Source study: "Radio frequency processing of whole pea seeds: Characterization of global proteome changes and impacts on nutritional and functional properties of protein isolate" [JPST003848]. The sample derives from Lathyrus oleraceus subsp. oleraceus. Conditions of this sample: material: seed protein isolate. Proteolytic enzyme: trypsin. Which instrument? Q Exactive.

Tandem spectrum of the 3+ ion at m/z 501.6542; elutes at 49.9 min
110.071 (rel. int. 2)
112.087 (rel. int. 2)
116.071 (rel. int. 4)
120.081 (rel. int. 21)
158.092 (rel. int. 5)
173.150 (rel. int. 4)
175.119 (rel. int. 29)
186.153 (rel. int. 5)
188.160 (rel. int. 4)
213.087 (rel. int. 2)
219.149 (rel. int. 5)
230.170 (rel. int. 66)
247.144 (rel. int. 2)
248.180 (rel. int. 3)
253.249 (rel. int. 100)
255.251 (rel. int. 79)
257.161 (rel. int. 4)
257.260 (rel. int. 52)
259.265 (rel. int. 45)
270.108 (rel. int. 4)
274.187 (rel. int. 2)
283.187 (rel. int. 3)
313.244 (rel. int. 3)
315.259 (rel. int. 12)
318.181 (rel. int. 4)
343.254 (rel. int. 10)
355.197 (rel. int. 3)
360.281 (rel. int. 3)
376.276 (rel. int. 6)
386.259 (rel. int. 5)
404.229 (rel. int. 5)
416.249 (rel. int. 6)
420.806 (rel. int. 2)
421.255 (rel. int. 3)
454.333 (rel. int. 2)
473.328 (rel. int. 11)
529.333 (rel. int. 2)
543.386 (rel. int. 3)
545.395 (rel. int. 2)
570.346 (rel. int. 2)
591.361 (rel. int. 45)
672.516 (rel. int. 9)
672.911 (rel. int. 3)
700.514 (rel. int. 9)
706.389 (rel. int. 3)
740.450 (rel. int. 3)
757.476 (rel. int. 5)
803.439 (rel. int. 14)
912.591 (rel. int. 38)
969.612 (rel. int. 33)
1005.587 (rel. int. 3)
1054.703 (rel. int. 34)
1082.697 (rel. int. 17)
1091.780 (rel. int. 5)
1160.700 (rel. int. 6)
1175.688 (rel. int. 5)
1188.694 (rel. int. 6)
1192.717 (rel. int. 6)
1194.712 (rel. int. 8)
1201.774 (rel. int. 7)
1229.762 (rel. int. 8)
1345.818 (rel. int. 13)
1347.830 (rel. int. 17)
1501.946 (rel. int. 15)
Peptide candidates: {"(+229.16)-IK(+229.16)PDGIFVR": "99%"}
Modifications: a TMT 6/10/11-plex tag on the N-terminus and a TMT 6/10/11-plex tag on K2
Formula: C65[13C]8H121N15[15N]2O16
Calculated monoisotopic mass: 1501.9386 Da
Error: +1.4 ppm
Bond coverage: 8 of 8
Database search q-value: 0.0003
From protein: G3BP-like protein (KIW84_031958, A0A9D5AY48)
Order taken from the database: none
Fragment matches: [(230.170, "intact tag"), (591.361, "y5"), (912.591, "b4"), (1054.703, "a6"), (969.612, "b5"), (175.119, "y1"), (120.081, "immonium F"), (1082.697, "b6"), (803.439, "y7"), (315.259, "a1"), (343.254, "b1"), (700.514, "b2"), (672.516, "a2"), (1229.762, "b7"), (1201.774, "a7"), (1160.700, "y8"), (404.229, "y3-NH3"), (158.092, "y1-NH3"), (257.161, "y2-NH3"), (318.181, "internal-GIF"), (270.108, "internal-PDG"), (421.255, "y3"), (706.389, "y6"), (112.087, "immonium R-NH3"), (274.187, "y2"), (570.346, "internal-K(+229.16)PD")]